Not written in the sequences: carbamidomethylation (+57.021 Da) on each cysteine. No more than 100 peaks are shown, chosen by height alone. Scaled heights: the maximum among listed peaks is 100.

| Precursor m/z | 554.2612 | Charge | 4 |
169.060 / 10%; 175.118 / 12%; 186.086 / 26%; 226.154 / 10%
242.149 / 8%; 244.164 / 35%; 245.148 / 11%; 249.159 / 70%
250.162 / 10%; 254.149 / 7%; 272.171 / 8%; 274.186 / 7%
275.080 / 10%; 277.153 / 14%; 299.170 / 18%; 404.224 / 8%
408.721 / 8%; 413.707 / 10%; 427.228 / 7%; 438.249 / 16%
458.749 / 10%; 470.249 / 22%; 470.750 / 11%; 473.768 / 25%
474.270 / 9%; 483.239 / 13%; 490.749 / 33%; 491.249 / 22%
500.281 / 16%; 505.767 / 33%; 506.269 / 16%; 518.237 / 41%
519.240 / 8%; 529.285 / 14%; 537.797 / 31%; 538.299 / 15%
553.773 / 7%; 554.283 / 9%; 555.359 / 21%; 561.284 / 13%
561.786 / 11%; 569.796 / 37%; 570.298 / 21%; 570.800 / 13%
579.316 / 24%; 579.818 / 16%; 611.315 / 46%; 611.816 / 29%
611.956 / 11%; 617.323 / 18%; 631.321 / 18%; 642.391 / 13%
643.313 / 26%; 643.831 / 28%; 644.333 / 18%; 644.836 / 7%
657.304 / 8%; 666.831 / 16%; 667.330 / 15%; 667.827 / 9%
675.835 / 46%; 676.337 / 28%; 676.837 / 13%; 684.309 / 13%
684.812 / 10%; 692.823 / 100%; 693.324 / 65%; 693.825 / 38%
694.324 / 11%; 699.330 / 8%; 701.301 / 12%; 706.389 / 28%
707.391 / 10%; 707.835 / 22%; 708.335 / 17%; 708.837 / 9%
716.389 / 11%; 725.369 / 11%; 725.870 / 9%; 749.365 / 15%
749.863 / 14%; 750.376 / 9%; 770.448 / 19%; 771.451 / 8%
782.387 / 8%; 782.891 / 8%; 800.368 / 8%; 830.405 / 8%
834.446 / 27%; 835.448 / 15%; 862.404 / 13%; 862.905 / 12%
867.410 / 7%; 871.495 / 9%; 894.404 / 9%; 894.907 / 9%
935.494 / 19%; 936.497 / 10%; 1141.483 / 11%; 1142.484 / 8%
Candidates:
  ANLQCNVEM(ox)QAINM(ox)HRPR, confident
Modifications: oxidation on M9 and oxidation on M14 | Elemental formula: C88H148N32O29S3 | Calculated mass: 2213.0252 Da | Mass error: -4.3 ppm | Explained intensity: 38% | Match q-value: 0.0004 | Precursor neutral mass: 2213.016 Da
Explained peaks: 169.060 is b2-NH3 | 175.118 is y1 | 186.086 is b2 | 272.171 is y2 | 299.170 is b3 | 413.707 is y6++ | 427.228 is b4 | 438.249 is y7-CH4SO++ | 470.249 is y7++ | 470.750 is y7++ M+1 | 473.768 is y8-CH4SO++ | 474.270 is y8-CH4SO++ M+1 | 505.767 is y8++ | 506.269 is y8++ M+1 | 537.797 is y9-CH4SO++ | 538.299 is y9-CH4SO++ M+1 | 561.284 is y9-NH3++ | 561.786 is y9-NH3++ M+1 | 569.796 is y9++ | 570.298 is y9++ M+1 | 570.800 is y9++ M+2 | 611.315 is y10-CH4SO++ | 611.816 is y10-CH4SO++ M+1 | 643.313 is y10++ | 675.835 is y11-CH4SO++ | 676.337 is y11-CH4SO++ M+1 | 676.837 is y11-CH4SO++ M+2 | 701.301 is b6 | 707.835 is y11++ | 708.335 is y11++ M+1 | 708.837 is y11++ M+2 | 800.368 is b7 | 862.404 is y14-CH4SO++ | 862.905 is y14-CH4SO++ M+1 | 894.404 is y14++ | 894.907 is y14++ M+1

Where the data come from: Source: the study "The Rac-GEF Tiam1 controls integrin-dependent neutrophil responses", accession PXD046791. This sample is of Mus musculus origin. Recorded for this sample: material: neutrophils; treatment: fMLP; bait GST-Rac1-G15A; extract: GST-Rac1-G15A pull-down, high-pH reversed-phase fractions. Digest: trypsin. Which instrument and fragmentation? Orbitrap Fusion Lumos and HCD.